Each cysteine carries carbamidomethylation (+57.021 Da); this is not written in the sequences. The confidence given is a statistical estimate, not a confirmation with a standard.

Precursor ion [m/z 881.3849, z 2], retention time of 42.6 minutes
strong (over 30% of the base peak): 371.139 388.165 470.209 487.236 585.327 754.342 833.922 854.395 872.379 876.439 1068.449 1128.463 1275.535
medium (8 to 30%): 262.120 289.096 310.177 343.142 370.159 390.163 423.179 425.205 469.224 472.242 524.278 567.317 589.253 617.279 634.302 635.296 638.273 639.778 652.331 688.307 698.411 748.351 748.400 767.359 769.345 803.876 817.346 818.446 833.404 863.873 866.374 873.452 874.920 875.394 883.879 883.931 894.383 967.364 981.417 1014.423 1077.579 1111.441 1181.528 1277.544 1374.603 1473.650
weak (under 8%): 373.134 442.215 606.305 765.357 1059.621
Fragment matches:
* 262.120 = FN internal
* 289.096 = b2
* 310.177 = y2
* 370.159 = b3-18
* 371.139 = b3-17
* 388.165 = b3
* 425.205 = y3
* 469.224 = b4-18
* 470.209 = b4-17
* 487.236 = b4
* 524.278 = y4
* 606.305 = a5
* 617.279 = b5-17
* 634.302 = b5
* 635.296 = y5-17
* 638.273 = y10^2+
* 652.331 = y5
* 748.351 = b6
* 767.359 = y6
* 817.346 = y13^2+
* 854.395 = y7
* 872.379 = p-18^2+
* 1014.423 = y8
* 1111.441 = y9-17
* 1128.463 = y9
* 1275.535 = y10
* 1374.603 = y11
* 1473.650 = y12
Leading candidate: QCVVFNCSDQVDYK
Reliability: 99%
Mods: only the fixed ones
Calculated mass: 1760.7498 Da
Precursor mass error: +3.1 ppm
Bond coverage: 12 of 13

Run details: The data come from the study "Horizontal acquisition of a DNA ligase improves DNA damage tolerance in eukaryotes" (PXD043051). The analysed material came from Adineta vaga. Sample details: material: whole animal soluble protein extract. Digested with trypsin. Which instrument? timsTOF Pro.